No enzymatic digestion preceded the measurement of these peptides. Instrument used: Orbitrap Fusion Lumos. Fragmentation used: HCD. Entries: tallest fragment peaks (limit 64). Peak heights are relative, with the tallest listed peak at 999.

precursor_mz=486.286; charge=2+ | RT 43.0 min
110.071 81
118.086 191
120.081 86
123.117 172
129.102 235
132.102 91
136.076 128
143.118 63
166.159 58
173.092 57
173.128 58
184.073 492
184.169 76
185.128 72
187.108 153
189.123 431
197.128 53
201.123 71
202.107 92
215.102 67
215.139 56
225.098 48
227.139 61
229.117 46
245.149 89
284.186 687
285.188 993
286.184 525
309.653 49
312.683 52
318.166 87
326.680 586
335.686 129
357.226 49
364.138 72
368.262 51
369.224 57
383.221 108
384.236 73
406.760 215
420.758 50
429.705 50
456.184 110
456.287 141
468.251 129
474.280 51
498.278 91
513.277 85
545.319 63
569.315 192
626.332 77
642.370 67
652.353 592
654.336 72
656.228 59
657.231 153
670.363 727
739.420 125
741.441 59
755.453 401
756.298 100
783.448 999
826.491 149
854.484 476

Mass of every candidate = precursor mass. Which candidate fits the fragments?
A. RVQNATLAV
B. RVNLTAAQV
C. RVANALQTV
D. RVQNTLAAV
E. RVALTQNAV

Select A (RVQNATLAV). Counting the matched b and y ions gives 9 for A, 2 for B, 2 for C, 6 for D and 4 for E.

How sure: secure, 99%
Marked peaks:
ion	m/z
y1	118.086
internal-AT	173.092
internal-LA	185.128
y2	189.123
internal-TL-H2O	197.128
internal-TL	215.139
b6-H2O++	326.680
b6++	335.686
b7-H2O++	383.221
b3	384.236
b4	498.278
b5	569.315
a6	642.370
b6-H2O	652.353
b6	670.363
a7	755.453
b7	783.448
a8	826.491
b8	854.484